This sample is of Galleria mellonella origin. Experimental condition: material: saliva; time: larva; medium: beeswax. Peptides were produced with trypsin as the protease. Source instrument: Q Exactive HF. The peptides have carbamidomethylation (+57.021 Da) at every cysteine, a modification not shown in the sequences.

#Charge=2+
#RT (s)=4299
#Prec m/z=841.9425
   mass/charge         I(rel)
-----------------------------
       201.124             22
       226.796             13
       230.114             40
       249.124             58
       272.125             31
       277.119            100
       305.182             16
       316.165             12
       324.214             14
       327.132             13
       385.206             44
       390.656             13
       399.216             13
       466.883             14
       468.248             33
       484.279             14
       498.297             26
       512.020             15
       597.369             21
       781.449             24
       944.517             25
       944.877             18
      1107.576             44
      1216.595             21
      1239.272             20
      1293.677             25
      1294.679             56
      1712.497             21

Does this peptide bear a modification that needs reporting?
The answer is no.

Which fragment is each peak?
y3 (305.182), y4 (468.248), y7 (781.449), y8 (944.517), y9 (1107.576), y11 (1293.677), b2 (277.119), y2-NH3 (201.124), a2 (249.124), int(YY) (327.132)

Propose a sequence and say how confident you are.
FEISVYYSLLYSAK
Estimated probability: 0.99
Also possible: -

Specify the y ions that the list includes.
y3, y4, y7, y8, y9 and y11.

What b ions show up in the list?
b2.

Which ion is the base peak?
What appears at m/z 277.119 is b2, namely the first 2 residues (FE), charge 1+.